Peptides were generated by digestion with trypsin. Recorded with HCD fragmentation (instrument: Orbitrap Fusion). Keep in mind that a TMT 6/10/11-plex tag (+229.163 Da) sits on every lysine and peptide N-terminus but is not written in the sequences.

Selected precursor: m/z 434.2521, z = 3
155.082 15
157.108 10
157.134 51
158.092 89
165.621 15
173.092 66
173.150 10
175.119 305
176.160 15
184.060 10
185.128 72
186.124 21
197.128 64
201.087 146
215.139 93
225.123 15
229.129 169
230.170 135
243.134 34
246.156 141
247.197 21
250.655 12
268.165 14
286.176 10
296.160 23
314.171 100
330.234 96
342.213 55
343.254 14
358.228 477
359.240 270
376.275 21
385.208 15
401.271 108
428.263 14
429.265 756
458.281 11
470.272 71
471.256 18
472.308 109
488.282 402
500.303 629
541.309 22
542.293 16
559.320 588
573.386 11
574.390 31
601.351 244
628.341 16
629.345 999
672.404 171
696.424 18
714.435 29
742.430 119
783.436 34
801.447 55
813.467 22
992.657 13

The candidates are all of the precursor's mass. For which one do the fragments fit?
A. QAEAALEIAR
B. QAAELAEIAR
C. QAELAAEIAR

B
Matched ions (b and y): 9 for A, 13 for B and 9 for C.

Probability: 0.99
Peak annotations: y1 = 175.119 | y2 = 246.156 | y3 = 359.240 | y4 = 488.282 | y5 = 559.320 | y6 = 672.404 | y7 = 801.447 | b1 = 358.228 | b2 = 429.265 | b3 = 500.303 | b4 = 629.345 | b5 = 742.430 | b6 = 813.467 | y1-H2O = 157.108 | y1-NH3 = 158.092 | y2-NH3 = 229.129 | y3-NH3 = 342.213 | y4-H2O = 470.272 | y4-NH3 = 471.256 | y5-H2O = 541.309 | y5-NH3 = 542.293 | y7-H2O = 783.436 | a1 = 330.234 | a2 = 401.271 | a3 = 472.308 | a4 = 601.351 | a5 = 714.435 | int. LA-CO = 157.134 | int. AE-CO = 173.092 | int. LA = 185.128 | int. AE = 201.087 | int. EL-CO = 215.139 | int. EL-H2O = 225.123 | int. EL = 243.134 | int. AEL-H2O = 296.160 | int. AEL = 314.171 | int. AAEL = 385.208 | whole tag = 230.170